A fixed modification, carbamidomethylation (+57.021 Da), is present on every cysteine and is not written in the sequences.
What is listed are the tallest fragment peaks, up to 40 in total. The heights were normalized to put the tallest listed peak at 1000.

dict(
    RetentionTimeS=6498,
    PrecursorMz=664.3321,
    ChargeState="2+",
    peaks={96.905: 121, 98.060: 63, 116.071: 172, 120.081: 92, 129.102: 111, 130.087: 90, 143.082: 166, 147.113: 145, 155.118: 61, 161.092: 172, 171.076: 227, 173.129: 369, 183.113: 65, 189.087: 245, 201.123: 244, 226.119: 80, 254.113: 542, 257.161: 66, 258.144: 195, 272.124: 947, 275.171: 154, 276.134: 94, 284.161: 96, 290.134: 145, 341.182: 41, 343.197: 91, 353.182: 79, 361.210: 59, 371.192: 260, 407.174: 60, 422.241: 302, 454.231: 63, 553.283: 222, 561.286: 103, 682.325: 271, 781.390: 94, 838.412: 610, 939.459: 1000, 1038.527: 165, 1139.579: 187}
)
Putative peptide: STTVTGVEMFQK, probability 99%
Calculated mass: 1326.6490 Da
Precursor mass error: +0.5 ppm
Order taken from the database: S1-T2
Peak assignments:
120.081: Imm-F
129.102: y1-H2O+
130.087: y1-NH3+
147.113: y1+
161.092: a2+
171.076: b2-H2O+
173.129: internal TV-CO
183.113: internal TV-H2O
189.087: b2+
201.123: internal TV
257.161: y2-H2O+
258.144: y2-NH3+
272.124: b3-H2O+
275.171: y2+
276.134: internal FQ
290.134: b3+
371.192: b4-H2O+
407.174: internal MFQ
422.241: y3+
553.283: y4+
561.286: y10-H2O++
682.325: y5+
781.390: y6+
838.412: y7+
939.459: y8+
1038.527: y9+
1139.579: y10+

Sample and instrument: The peptides come from proteins digested with trypsin. How were the spectra acquired? On Q Exactive, using HCD.